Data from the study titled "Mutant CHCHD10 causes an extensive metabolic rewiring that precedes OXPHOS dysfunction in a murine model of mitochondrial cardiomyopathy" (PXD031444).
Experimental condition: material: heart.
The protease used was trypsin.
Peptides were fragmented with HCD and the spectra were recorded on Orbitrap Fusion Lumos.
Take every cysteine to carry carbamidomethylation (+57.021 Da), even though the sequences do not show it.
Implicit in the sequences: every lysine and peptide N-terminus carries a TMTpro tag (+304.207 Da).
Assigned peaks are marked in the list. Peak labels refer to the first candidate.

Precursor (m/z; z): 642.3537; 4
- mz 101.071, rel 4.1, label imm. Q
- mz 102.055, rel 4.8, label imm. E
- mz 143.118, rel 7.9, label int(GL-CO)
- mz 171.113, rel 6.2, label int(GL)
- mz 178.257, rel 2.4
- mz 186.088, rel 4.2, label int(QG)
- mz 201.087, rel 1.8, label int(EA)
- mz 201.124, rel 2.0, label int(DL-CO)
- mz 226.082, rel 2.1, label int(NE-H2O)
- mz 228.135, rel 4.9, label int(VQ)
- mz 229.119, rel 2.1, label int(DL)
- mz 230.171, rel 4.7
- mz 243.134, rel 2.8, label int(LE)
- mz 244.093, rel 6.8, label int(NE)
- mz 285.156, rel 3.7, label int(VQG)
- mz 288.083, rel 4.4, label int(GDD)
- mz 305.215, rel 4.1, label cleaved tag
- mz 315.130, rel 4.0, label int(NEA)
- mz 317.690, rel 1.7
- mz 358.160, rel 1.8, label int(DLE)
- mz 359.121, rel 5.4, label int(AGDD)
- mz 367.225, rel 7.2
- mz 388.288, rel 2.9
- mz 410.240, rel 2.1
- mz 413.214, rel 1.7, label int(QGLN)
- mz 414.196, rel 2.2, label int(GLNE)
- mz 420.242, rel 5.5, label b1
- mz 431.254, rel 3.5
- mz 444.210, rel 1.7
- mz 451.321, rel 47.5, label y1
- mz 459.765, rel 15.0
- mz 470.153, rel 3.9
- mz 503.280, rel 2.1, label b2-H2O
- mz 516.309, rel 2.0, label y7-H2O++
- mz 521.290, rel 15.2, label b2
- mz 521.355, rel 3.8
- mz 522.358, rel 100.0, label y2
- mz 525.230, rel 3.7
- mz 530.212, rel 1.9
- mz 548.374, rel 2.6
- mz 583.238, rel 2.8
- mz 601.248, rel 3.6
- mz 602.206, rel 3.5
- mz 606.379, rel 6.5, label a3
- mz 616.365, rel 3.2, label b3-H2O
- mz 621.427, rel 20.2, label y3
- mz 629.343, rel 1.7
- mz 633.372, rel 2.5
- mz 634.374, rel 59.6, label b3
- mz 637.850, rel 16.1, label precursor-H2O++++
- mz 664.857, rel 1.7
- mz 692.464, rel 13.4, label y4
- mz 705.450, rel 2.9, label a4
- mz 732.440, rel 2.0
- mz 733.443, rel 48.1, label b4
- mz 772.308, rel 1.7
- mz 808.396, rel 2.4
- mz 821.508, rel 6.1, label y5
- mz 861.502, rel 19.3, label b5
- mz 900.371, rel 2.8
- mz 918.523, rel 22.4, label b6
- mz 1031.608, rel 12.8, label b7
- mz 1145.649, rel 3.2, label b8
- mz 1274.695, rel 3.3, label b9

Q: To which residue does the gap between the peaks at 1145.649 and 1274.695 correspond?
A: The gap is 129.046, which matches glutamate (E), residue mass 129.043.

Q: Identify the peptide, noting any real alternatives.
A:
- DTLVQGLNEAGDDLEAVAK (almost certain, 99%)

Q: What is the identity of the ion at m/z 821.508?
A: m/z: 821.508 | Ion: y5 | Description: the last 5 residues (EAVAK), charge 1+

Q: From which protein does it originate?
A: eIF5-mimic protein 1 (Bzw2, Q91VK1), residues 32 to 50.